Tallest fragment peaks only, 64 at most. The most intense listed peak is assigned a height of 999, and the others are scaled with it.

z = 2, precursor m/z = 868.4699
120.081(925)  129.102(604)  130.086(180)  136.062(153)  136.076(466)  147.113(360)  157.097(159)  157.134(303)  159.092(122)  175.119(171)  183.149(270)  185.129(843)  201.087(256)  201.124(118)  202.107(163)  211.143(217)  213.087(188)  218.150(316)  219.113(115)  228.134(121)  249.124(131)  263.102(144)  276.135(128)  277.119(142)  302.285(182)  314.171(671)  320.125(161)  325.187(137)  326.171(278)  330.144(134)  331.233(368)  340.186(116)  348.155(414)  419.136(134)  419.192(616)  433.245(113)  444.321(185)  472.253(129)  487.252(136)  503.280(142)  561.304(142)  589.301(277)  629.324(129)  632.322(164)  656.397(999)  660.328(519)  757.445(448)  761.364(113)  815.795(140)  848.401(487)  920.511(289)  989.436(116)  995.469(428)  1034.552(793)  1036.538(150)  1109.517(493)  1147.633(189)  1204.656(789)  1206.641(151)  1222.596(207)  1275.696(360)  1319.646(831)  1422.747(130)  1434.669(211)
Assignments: 120.081: imm(F), 129.102: y1-18, 130.086: y1-17, 136.076: imm(Y), 147.113: y1, 157.134: a2, 185.129: b2, 201.087: internal AE, 201.124: y2-17, 213.087: internal PD, 218.150: y2, 219.113: internal FA, 228.134: internal IN, 249.124: internal EF-28, 276.135: internal FAG, 277.119: internal EF, 314.171: b3, 326.171: internal PDI, 330.144: internal AEF-18, 331.233: y3, 348.155: internal AEF, 419.192: internal AEFA, 444.321: y4, 561.304: a6, 589.301: b6, 656.397: y6, 757.445: y7, 920.511: y8, 1034.552: y9, 1147.633: y10, 1204.656: y11, 1275.696: y12
Candidates:
* IAEFAGINYTPDILAK (very high, 99%)
Modifications: none
Molecular formula: C81H126N18O24
Explained intensity: 64%
Cleavages seen: 13 of 15
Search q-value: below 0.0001
Measured neutral mass: 1734.925 Da
Residues the ladder does not order: I1-A2, P11-D12

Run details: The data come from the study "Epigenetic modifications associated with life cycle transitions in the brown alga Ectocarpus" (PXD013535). Sample source (organism): Ectocarpus siliculosus. For digestion, trypsin was used. Measured on Q Exactive HF-X (HCD).